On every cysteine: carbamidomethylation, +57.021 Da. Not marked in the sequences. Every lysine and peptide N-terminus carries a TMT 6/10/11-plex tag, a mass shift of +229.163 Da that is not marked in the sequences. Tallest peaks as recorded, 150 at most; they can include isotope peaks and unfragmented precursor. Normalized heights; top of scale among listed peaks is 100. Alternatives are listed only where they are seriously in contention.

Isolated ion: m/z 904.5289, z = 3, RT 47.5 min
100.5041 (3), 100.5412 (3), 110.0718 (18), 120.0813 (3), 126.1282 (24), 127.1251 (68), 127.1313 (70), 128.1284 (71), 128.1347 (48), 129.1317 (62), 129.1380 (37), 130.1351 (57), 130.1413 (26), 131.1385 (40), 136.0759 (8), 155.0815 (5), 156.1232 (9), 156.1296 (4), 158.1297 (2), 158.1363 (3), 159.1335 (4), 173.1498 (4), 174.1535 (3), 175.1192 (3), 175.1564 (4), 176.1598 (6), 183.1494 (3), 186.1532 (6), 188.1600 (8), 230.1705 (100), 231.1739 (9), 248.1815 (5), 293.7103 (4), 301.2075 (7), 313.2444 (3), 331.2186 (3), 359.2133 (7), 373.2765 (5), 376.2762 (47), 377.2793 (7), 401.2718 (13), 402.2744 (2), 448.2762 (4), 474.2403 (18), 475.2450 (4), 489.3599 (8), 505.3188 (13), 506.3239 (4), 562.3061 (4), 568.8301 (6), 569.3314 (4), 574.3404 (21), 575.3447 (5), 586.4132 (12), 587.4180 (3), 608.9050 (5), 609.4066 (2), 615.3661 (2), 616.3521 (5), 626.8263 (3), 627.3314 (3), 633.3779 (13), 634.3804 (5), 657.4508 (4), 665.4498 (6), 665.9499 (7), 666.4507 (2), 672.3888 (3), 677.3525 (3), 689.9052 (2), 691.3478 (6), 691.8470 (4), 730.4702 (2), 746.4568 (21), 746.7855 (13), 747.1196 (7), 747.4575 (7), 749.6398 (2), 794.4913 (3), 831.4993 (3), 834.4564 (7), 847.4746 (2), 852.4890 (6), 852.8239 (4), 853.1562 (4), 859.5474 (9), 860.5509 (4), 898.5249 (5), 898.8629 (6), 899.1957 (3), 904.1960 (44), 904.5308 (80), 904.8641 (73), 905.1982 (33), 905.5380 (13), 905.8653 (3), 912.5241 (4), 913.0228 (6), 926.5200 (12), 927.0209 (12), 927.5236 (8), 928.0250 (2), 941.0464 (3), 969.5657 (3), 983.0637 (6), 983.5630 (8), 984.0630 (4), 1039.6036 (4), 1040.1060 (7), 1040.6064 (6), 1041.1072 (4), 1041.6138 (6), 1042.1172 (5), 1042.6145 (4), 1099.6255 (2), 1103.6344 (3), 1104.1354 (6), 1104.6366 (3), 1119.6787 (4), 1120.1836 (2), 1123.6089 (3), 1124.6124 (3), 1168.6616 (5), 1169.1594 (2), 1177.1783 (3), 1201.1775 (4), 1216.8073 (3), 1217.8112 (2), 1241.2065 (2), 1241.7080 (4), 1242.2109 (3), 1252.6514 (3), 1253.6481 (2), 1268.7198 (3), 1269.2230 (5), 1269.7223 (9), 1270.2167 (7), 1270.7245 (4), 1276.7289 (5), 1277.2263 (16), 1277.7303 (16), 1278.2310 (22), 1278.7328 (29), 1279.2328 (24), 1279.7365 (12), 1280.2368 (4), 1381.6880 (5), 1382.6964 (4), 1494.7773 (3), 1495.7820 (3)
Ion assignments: 126.1282 -> reporter, 127.1251 -> reporter, 127.1313 -> reporter, 128.1284 -> reporter, 128.1347 -> reporter, 129.1317 -> reporter, 129.1380 -> reporter, 130.1351 -> reporter, 130.1413 -> reporter, 131.1385 -> reporter, 136.0759 -> imm(Y), 230.1705 -> intact tag, 231.1739 -> intact tag iso1, 331.2186 -> a1, 359.2133 -> b1, 376.2762 -> y1, 377.2793 -> y1 iso1, 474.2403 -> b2, 475.2450 -> b2 iso1, 505.3188 -> y2, 506.3239 -> y2 iso1, 562.3061 -> b5(2+), 616.3521 -> y3-H2O, 626.8263 -> b6(2+), 627.3314 -> b6(2+) iso1, 665.9499 -> y7(2+), 666.4507 -> y7(2+) iso1, 691.3478 -> b7(2+), 691.8470 -> b7(2+) iso1, 730.4702 -> y8(2+), 831.4993 -> b3, 898.5249 -> p-H2O(3+), 898.8629 -> p-H2O(3+) iso1, 899.1957 -> p-H2O(3+) iso2, 926.5200 -> b9(2+), 927.0209 -> b9(2+) iso1, 927.5236 -> b9(2+) iso2, 928.0250 -> b9(2+) iso3, 941.0464 -> y11(2+), 983.0637 -> b10(2+), 983.5630 -> b10(2+) iso1, 984.0630 -> b10(2+) iso2, 1039.6036 -> b11(2+), 1040.1060 -> b11(2+) iso1, 1040.6064 -> b11(2+) iso2, 1041.1072 -> b11(2+) iso3, 1104.1354 -> b12(2+), 1104.6366 -> b12(2+) iso1, 1119.6787 -> y12(2+), 1120.1836 -> y12(2+) iso1, 1123.6089 -> b5, 1124.6124 -> b5 iso1, 1168.6616 -> b13(2+), 1169.1594 -> b13(2+) iso1, 1177.1783 -> y13(2+), 1252.6514 -> b6, 1253.6481 -> b6 iso1, 1381.6880 -> b7, 1382.6964 -> b7 iso1, 1494.7773 -> b8, 1495.7820 -> b8 iso1
Match: EDKYEEEIKLLEEK (0.90)
Modified residues: only the fixed ones; Chemical formula: C111[13C]16H207N21[15N]4O38; Calculated monoisotopic mass: 2710.5452 Da; Error: +7.2 ppm

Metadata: The sample comes from Mus musculus. Sample conditions: strain: C57BL/6 background; material: tibialis anterior muscle; health: mixed: healthy and Duchenne muscular dystrophy models; time: 16 weeks of age; multiplexed genotypes: wild type, mdx, mdx52 (3 mice each); fraction: IEF fraction 47. Protease for the digest: trypsin. The peptide ions were fragmented by HCD; the mass spectrometer was Q Exactive.